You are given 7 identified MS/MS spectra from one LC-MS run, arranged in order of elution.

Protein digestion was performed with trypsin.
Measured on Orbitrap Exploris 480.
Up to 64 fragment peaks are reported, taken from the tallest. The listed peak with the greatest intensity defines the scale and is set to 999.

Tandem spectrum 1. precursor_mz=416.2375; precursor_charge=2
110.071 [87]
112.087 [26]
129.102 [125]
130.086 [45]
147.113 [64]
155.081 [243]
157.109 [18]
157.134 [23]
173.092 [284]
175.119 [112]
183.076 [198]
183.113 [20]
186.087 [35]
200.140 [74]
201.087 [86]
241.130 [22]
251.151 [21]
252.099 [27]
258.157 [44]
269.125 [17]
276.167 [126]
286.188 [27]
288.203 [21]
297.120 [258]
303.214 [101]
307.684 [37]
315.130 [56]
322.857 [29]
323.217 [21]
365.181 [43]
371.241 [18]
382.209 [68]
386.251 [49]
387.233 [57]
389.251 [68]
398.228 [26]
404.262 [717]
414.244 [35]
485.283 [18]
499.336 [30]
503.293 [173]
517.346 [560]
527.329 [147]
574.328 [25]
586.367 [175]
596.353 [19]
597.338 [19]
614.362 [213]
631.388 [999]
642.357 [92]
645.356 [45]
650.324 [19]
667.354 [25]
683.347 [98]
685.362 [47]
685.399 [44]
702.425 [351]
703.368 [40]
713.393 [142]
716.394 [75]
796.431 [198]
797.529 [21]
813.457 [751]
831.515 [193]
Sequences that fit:
* EANITRK, 0.95
Elemental formula: C34H62N12O12
Cleavages seen: 6 of 6
Measured neutral mass: 830.460 Da
Peak identities:
110.071 [87] "n/a"
112.087 [26] "immonium R-NH3"
129.102 [125] "y1-H2O"
130.086 [45] "y1-NH3"
147.113 [64] "y1"
155.081 [243] "n/a"
157.109 [18] "n/a"
157.134 [23] "n/a"
173.092 [284] "a2"
175.119 [112] "n/a"
183.076 [198] "b2-H2O"
183.113 [20] "n/a"
186.087 [35] "AN internal"
200.140 [74] "n/a"
201.087 [86] "b2"
241.130 [22] "n/a"
251.151 [21] "n/a"
252.099 [27] "n/a"
258.157 [44] "TR internal"
269.125 [17] "n/a"
276.167 [126] "n/a"
286.188 [27] "y2-NH3"
288.203 [21] "n/a"
297.120 [258] "b3-H2O"
303.214 [101] "y2"
307.684 [37] "y5-NH3 2+"
315.130 [56] "b3"
322.857 [29] "n/a"
323.217 [21] "n/a"
365.181 [43] "n/a"
371.241 [18] "ITR internal"
382.209 [68] "n/a"
386.251 [49] "y3-H2O"
387.233 [57] "y3-NH3"
389.251 [68] "n/a"
398.228 [26] "n/a"
404.262 [717] "y3"
414.244 [35] "n/a"
485.283 [18] "NITR internal"
499.336 [30] "y4-H2O"
503.293 [173] "n/a"
517.346 [560] "y4"
527.329 [147] "n/a"
574.328 [25] "n/a"
586.367 [175] "n/a"
596.353 [19] "n/a"
597.338 [19] "n/a"
614.362 [213] "y5-NH3"
631.388 [999] "y5"
642.357 [92] "n/a"
645.356 [45] "n/a"
650.324 [19] "n/a"
667.354 [25] "b6-H2O"
683.347 [98] "n/a"
685.362 [47] "b6"
685.399 [44] "y6-NH3"
702.425 [351] "y6"
703.368 [40] "n/a"
713.393 [142] "n/a"
716.394 [75] "n/a"
796.431 [198] "n/a"
797.529 [21] "n/a"
813.457 [751] "n/a"
831.515 [193] "n/a"

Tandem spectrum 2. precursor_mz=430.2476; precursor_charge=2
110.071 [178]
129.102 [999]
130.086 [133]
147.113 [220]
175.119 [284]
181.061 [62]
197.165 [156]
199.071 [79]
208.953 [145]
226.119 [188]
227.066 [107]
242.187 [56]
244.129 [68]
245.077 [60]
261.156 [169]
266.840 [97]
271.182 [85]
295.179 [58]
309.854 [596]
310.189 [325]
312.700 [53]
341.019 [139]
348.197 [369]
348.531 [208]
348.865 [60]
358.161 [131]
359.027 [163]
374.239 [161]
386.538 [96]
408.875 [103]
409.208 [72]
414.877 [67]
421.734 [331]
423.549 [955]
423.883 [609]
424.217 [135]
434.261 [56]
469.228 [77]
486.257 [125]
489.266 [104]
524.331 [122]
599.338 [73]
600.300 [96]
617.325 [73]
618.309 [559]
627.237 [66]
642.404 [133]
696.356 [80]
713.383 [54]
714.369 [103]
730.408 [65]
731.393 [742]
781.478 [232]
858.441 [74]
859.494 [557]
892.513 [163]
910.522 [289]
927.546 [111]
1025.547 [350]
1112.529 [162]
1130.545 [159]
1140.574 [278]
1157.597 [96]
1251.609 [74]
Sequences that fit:
* KIEDLNK, 0.98
Elemental formula: C37H66N10O13
Cleavages seen: 6 of 6
Measured neutral mass: 858.481 Da
Peak identities:
110.071 [178] "n/a"
129.102 [999] "y1-H2O"
130.086 [133] "y1-NH3"
147.113 [220] "y1"
175.119 [284] "n/a"
181.061 [62] "n/a"
197.165 [156] "n/a"
199.071 [79] "n/a"
208.953 [145] "n/a"
226.119 [188] "n/a"
227.066 [107] "n/a"
242.187 [56] "b2"
244.129 [68] "y2-NH3"
245.077 [60] "n/a"
261.156 [169] "y2"
266.840 [97] "n/a"
271.182 [85] "n/a"
295.179 [58] "n/a"
309.854 [596] "n/a"
310.189 [325] "n/a"
312.700 [53] "n/a"
341.019 [139] "n/a"
348.197 [369] "n/a"
348.531 [208] "n/a"
348.865 [60] "n/a"
358.161 [131] "IED internal"
359.027 [163] "n/a"
374.239 [161] "y3"
386.538 [96] "n/a"
408.875 [103] "n/a"
409.208 [72] "n/a"
414.877 [67] "n/a"
421.734 [331] "precursor-NH3 2+"
423.549 [955] "n/a"
423.883 [609] "n/a"
424.217 [135] "n/a"
434.261 [56] "n/a"
469.228 [77] "b4-NH3"
486.257 [125] "b4"
489.266 [104] "y4"
524.331 [122] "n/a"
599.338 [73] "b5"
600.300 [96] "y5-H2O"
617.325 [73] "n/a"
618.309 [559] "y5"
627.237 [66] "n/a"
642.404 [133] "n/a"
696.356 [80] "b6-NH3"
713.383 [54] "b6"
714.369 [103] "y6-NH3"
730.408 [65] "n/a"
731.393 [742] "y6"
781.478 [232] "n/a"
858.441 [74] "n/a"
859.494 [557] "precursor"
892.513 [163] "n/a"
910.522 [289] "n/a"
927.546 [111] "n/a"
1025.547 [350] "n/a"
1112.529 [162] "n/a"
1130.545 [159] "n/a"
1140.574 [278] "n/a"
1157.597 [96] "n/a"
1251.609 [74] "n/a"

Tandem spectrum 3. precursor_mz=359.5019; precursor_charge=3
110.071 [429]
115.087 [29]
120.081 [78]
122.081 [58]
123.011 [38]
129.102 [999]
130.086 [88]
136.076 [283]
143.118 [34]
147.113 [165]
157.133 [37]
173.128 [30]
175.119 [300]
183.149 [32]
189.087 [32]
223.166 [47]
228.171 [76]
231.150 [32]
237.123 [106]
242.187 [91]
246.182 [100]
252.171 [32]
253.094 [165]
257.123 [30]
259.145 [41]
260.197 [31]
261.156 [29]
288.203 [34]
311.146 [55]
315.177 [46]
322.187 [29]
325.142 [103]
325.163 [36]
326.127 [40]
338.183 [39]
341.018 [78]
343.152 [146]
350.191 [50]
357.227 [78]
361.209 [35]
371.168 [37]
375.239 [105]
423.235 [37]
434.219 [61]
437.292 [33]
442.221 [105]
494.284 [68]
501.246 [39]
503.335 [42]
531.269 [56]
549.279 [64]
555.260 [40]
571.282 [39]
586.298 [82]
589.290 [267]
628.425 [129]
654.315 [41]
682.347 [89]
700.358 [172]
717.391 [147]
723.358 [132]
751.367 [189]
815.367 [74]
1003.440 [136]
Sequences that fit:
* TDHHYTFR, 0.85
* something unlisted, 0.15
Elemental formula: C48H65N15O14
Cleavages seen: 5 of 7
Measured neutral mass: 1075.484 Da
Peak identities:
110.071 [429] "immonium H"
115.087 [29] "n/a"
120.081 [78] "immonium F"
122.081 [58] "n/a"
123.011 [38] "n/a"
129.102 [999] "n/a"
130.086 [88] "n/a"
136.076 [283] "immonium Y"
143.118 [34] "n/a"
147.113 [165] "n/a"
157.133 [37] "n/a"
173.128 [30] "n/a"
175.119 [300] "y1"
183.149 [32] "n/a"
189.087 [32] "a2"
223.166 [47] "n/a"
228.171 [76] "n/a"
231.150 [32] "n/a"
237.123 [106] "n/a"
242.187 [91] "n/a"
246.182 [100] "n/a"
252.171 [32] "n/a"
253.094 [165] "n/a"
257.123 [30] "n/a"
259.145 [41] "n/a"
260.197 [31] "n/a"
261.156 [29] "n/a"
288.203 [34] "n/a"
311.146 [55] "n/a"
315.177 [46] "n/a"
322.187 [29] "y2"
325.142 [103] "n/a"
325.163 [36] "n/a"
326.127 [40] "n/a"
338.183 [39] "n/a"
341.018 [78] "n/a"
343.152 [146] "n/a"
350.191 [50] "n/a"
357.227 [78] "n/a"
361.209 [35] "n/a"
371.168 [37] "n/a"
375.239 [105] "n/a"
423.235 [37] "y3"
434.219 [61] "n/a"
437.292 [33] "n/a"
442.221 [105] "n/a"
494.284 [68] "n/a"
501.246 [39] "n/a"
503.335 [42] "n/a"
531.269 [56] "n/a"
549.279 [64] "n/a"
555.260 [40] "n/a"
571.282 [39] "n/a"
586.298 [82] "y4"
589.290 [267] "n/a"
628.425 [129] "n/a"
654.315 [41] "n/a"
682.347 [89] "n/a"
700.358 [172] "n/a"
717.391 [147] "n/a"
723.358 [132] "y5"
751.367 [189] "n/a"
815.367 [74] "n/a"
1003.440 [136] "n/a"

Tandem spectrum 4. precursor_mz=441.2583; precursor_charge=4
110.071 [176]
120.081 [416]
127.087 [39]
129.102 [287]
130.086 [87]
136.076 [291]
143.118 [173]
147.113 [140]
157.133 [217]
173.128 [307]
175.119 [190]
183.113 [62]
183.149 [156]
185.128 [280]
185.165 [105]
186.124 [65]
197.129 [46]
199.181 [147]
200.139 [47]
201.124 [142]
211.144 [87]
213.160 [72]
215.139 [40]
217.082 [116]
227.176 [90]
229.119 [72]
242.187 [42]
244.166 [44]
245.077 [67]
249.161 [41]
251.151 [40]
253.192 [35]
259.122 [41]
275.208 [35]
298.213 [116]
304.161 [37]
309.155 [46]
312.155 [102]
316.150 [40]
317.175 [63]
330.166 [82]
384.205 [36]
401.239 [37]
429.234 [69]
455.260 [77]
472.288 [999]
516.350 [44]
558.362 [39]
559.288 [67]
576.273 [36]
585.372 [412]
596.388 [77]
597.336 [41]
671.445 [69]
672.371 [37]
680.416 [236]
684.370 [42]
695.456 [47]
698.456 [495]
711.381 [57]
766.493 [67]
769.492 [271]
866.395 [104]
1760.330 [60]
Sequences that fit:
* LSEVLPLDEAVAHLKK, 0.99
Elemental formula: C80H136N20O24
Cleavages seen: 8 of 15
Measured neutral mass: 1761.004 Da
Peak identities:
110.071 [176] "immonium H"
120.081 [416] "n/a"
127.087 [39] "n/a"
129.102 [287] "y1-H2O"
130.086 [87] "y1-NH3"
136.076 [291] "n/a"
143.118 [173] "n/a"
147.113 [140] "y1"
157.133 [217] "n/a"
173.128 [307] "a2"
175.119 [190] "n/a"
183.113 [62] "b2-H2O"
183.149 [156] "n/a"
185.128 [280] "n/a"
185.165 [105] "n/a"
186.124 [65] "n/a"
197.129 [46] "n/a"
199.181 [147] "n/a"
200.139 [47] "n/a"
201.124 [142] "b2"
211.144 [87] "n/a"
213.160 [72] "n/a"
215.139 [40] "n/a"
217.082 [116] "n/a"
227.176 [90] "n/a"
229.119 [72] "n/a"
242.187 [42] "n/a"
244.166 [44] "n/a"
245.077 [67] "n/a"
249.161 [41] "n/a"
251.151 [40] "n/a"
253.192 [35] "n/a"
259.122 [41] "n/a"
275.208 [35] "y2"
298.213 [116] "n/a"
304.161 [37] "n/a"
309.155 [46] "n/a"
312.155 [102] "b3-H2O"
316.150 [40] "n/a"
317.175 [63] "n/a"
330.166 [82] "b3"
384.205 [36] "n/a"
401.239 [37] "a4"
429.234 [69] "b4"
455.260 [77] "n/a"
472.288 [999] "n/a"
516.350 [44] "n/a"
558.362 [39] "n/a"
559.288 [67] "n/a"
576.273 [36] "n/a"
585.372 [412] "n/a"
596.388 [77] "y5"
597.336 [41] "n/a"
671.445 [69] "n/a"
672.371 [37] "n/a"
680.416 [236] "n/a"
684.370 [42] "n/a"
695.456 [47] "y6"
698.456 [495] "n/a"
711.381 [57] "n/a"
766.493 [67] "y7"
769.492 [271] "n/a"
866.395 [104] "n/a"
1760.330 [60] "n/a"
Further peaks fit a co-eluting peptide: LAILPISR/2 at m/z 441.79, with y1 175.12, b2 185.13, b3 298.21, y4 472.29, y5 585.37, y6 698.46, y7 769.49

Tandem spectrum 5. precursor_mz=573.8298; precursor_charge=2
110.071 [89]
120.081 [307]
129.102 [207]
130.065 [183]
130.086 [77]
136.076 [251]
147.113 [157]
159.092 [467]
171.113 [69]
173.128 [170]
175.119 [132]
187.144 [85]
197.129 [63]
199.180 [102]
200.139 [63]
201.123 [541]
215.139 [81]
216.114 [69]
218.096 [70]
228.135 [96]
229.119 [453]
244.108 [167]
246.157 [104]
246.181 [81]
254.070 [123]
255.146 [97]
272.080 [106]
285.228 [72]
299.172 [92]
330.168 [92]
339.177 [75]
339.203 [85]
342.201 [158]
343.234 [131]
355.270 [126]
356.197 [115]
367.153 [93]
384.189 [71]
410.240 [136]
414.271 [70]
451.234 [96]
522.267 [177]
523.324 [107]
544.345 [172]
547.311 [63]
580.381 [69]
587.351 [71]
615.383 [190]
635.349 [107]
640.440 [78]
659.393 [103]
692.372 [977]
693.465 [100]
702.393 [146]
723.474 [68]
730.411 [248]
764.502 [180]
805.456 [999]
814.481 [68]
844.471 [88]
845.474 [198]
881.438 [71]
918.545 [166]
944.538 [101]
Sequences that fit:
* DIIIGISYPR, 0.95
Elemental formula: C53H87N13O15
Cleavages seen: 6 of 9
Measured neutral mass: 1145.645 Da
Peak identities:
110.071 [89] "n/a"
120.081 [307] "n/a"
129.102 [207] "n/a"
130.065 [183] "n/a"
130.086 [77] "n/a"
136.076 [251] "immonium Y"
147.113 [157] "n/a"
159.092 [467] "n/a"
171.113 [69] "n/a"
173.128 [170] "n/a"
175.119 [132] "y1"
187.144 [85] "n/a"
197.129 [63] "n/a"
199.180 [102] "n/a"
200.139 [63] "n/a"
201.123 [541] "a2"
215.139 [81] "n/a"
216.114 [69] "n/a"
218.096 [70] "n/a"
228.135 [96] "n/a"
229.119 [453] "b2"
244.108 [167] "n/a"
246.157 [104] "n/a"
246.181 [81] "n/a"
254.070 [123] "n/a"
255.146 [97] "y2-NH3"
272.080 [106] "n/a"
285.228 [72] "n/a"
299.172 [92] "n/a"
330.168 [92] "n/a"
339.177 [75] "n/a"
339.203 [85] "n/a"
342.201 [158] "b3"
343.234 [131] "n/a"
355.270 [126] "n/a"
356.197 [115] "n/a"
367.153 [93] "n/a"
384.189 [71] "n/a"
410.240 [136] "n/a"
414.271 [70] "n/a"
451.234 [96] "n/a"
522.267 [177] "y4"
523.324 [107] "n/a"
544.345 [172] "n/a"
547.311 [63] "n/a"
580.381 [69] "n/a"
587.351 [71] "n/a"
615.383 [190] "n/a"
635.349 [107] "y5"
640.440 [78] "n/a"
659.393 [103] "n/a"
692.372 [977] "y6"
693.465 [100] "n/a"
702.393 [146] "n/a"
723.474 [68] "n/a"
730.411 [248] "n/a"
764.502 [180] "n/a"
805.456 [999] "y7"
814.481 [68] "n/a"
844.471 [88] "n/a"
845.474 [198] "n/a"
881.438 [71] "n/a"
918.545 [166] "y8"
944.538 [101] "n/a"

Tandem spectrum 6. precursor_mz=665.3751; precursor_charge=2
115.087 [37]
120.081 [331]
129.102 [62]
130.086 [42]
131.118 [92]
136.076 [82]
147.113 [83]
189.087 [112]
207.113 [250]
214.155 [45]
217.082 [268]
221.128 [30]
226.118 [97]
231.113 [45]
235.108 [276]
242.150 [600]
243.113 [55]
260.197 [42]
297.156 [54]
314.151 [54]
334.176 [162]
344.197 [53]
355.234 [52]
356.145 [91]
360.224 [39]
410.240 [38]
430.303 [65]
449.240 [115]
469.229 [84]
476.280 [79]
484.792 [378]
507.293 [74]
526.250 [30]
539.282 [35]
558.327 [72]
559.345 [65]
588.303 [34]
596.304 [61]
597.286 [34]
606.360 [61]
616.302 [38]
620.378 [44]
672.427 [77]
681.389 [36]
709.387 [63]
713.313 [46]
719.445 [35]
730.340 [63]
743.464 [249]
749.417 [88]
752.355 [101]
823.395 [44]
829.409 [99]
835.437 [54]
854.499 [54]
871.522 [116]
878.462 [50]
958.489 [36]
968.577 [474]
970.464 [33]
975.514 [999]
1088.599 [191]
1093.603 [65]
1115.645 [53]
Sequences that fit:
* IQIPEELFNVK, 0.99
Elemental formula: C62H100N14O18
Cleavages seen: 8 of 10
Measured neutral mass: 1328.736 Da
Peak identities:
115.087 [37] "n/a"
120.081 [331] "immonium F"
129.102 [62] "y1-H2O"
130.086 [42] "y1-NH3"
131.118 [92] "n/a"
136.076 [82] "n/a"
147.113 [83] "y1"
189.087 [112] "n/a"
207.113 [250] "n/a"
214.155 [45] "a2"
217.082 [268] "n/a"
221.128 [30] "n/a"
226.118 [97] "n/a"
231.113 [45] "n/a"
235.108 [276] "n/a"
242.150 [600] "b2"
243.113 [55] "n/a"
260.197 [42] "n/a"
297.156 [54] "n/a"
314.151 [54] "n/a"
334.176 [162] "n/a"
344.197 [53] "n/a"
355.234 [52] "b3"
356.145 [91] "PEE internal"
360.224 [39] "y3"
410.240 [38] "n/a"
430.303 [65] "n/a"
449.240 [115] "n/a"
469.229 [84] "IPEE internal"
476.280 [79] "n/a"
484.792 [378] "n/a"
507.293 [74] "y4"
526.250 [30] "n/a"
539.282 [35] "n/a"
558.327 [72] "n/a"
559.345 [65] "n/a"
588.303 [34] "n/a"
596.304 [61] "n/a"
597.286 [34] "n/a"
606.360 [61] "n/a"
616.302 [38] "PEELF internal"
620.378 [44] "y5"
672.427 [77] "n/a"
681.389 [36] "n/a"
709.387 [63] "n/a"
713.313 [46] "n/a"
719.445 [35] "n/a"
730.340 [63] "PEELFN internal"
743.464 [249] "n/a"
749.417 [88] "y6"
752.355 [101] "n/a"
823.395 [44] "n/a"
829.409 [99] "n/a"
835.437 [54] "n/a"
854.499 [54] "n/a"
871.522 [116] "n/a"
878.462 [50] "y7"
958.489 [36] "y8-NH3"
968.577 [474] "n/a"
970.464 [33] "n/a"
975.514 [999] "y8"
1088.599 [191] "y9"
1093.603 [65] "n/a"
1115.645 [53] "n/a"

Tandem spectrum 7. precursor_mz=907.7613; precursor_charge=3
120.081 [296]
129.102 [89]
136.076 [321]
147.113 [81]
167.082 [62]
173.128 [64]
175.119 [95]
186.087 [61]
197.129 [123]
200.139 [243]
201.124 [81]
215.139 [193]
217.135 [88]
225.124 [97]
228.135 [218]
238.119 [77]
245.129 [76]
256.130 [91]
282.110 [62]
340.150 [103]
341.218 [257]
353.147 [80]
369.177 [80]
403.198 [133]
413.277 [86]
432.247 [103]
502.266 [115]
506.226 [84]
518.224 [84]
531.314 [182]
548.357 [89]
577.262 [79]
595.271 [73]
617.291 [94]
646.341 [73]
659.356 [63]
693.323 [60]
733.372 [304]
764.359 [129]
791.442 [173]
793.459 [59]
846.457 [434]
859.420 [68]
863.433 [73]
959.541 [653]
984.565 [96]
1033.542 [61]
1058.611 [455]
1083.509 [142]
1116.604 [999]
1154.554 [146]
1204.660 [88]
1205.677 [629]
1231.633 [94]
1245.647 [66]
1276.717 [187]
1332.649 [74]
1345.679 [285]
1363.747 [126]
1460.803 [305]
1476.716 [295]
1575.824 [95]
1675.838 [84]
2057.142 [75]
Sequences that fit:
* NATSVSVDPFESSFVAGYVAANMTEK, 0.90
Elemental formula: C119H181N29O42S
Cleavages seen: 7 of 25
Measured neutral mass: 2720.262 Da
Peak identities:
120.081 [296] "immonium F"
129.102 [89] "y1-H2O"
136.076 [321] "immonium Y"
147.113 [81] "y1"
167.082 [62] "n/a"
173.128 [64] "n/a"
175.119 [95] "n/a"
186.087 [61] "b2"
197.129 [123] "n/a"
200.139 [243] "n/a"
201.124 [81] "n/a"
215.139 [193] "n/a"
217.135 [88] "n/a"
225.124 [97] "n/a"
228.135 [218] "n/a"
238.119 [77] "n/a"
245.129 [76] "n/a"
256.130 [91] "n/a"
282.110 [62] "n/a"
340.150 [103] "n/a"
341.218 [257] "n/a"
353.147 [80] "n/a"
369.177 [80] "n/a"
403.198 [133] "n/a"
413.277 [86] "n/a"
432.247 [103] "n/a"
502.266 [115] "n/a"
506.226 [84] "n/a"
518.224 [84] "n/a"
531.314 [182] "n/a"
548.357 [89] "n/a"
577.262 [79] "n/a"
595.271 [73] "n/a"
617.291 [94] "n/a"
646.341 [73] "n/a"
659.356 [63] "n/a"
693.323 [60] "y6"
733.372 [304] "n/a"
764.359 [129] "y7"
791.442 [173] "n/a"
793.459 [59] "n/a"
846.457 [434] "n/a"
859.420 [68] "n/a"
863.433 [73] "y8"
959.541 [653] "n/a"
984.565 [96] "n/a"
1033.542 [61] "n/a"
1058.611 [455] "n/a"
1083.509 [142] "y10"
1116.604 [999] "n/a"
1154.554 [146] "y11"
1204.660 [88] "n/a"
1205.677 [629] "n/a"
1231.633 [94] "n/a"
1245.647 [66] "n/a"
1276.717 [187] "n/a"
1332.649 [74] "n/a"
1345.679 [285] "n/a"
1363.747 [126] "n/a"
1460.803 [305] "n/a"
1476.716 [295] "n/a"
1575.824 [95] "n/a"
1675.838 [84] "n/a"
2057.142 [75] "n/a"